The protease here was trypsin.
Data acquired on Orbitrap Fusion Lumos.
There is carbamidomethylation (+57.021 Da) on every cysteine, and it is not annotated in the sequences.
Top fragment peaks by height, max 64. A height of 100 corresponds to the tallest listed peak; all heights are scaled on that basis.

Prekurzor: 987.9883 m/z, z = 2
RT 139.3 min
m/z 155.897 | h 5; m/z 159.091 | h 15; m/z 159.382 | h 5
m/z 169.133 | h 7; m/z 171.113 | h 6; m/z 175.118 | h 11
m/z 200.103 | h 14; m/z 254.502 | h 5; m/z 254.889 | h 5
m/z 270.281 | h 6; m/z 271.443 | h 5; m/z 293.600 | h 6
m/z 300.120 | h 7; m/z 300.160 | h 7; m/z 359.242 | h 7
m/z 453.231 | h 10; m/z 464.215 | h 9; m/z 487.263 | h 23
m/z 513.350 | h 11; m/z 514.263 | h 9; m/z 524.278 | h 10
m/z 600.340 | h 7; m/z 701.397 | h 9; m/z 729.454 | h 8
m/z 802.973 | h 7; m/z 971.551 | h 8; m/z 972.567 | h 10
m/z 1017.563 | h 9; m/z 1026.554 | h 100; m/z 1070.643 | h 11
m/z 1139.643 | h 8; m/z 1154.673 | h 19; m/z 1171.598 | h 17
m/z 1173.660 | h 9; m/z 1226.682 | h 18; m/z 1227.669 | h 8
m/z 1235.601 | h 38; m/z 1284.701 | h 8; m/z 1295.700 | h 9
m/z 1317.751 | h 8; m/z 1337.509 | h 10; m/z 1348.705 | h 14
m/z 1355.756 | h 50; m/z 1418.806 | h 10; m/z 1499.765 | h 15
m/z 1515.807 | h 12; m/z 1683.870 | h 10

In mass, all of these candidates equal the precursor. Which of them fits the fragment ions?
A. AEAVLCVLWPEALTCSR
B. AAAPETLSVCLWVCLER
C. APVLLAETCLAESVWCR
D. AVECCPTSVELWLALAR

D fits best.

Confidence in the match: almost certain
Annotated peaks:
| m/z | ion |
|---|---|
| 175.118 | y1 +R |
| 359.242 | y3 +LA |
| 729.454 | y6 +WLA |
| 971.551 | y8 +EL |
| 1070.643 | y9 +V |
| 1355.756 | y12 +PTS |
| 1515.807 | y13 +C |
| 171.113 | b2 +AV |
| 300.160 | b3 +E |
| 1139.643 | y10-H2O |
| 159.091 | imm. W |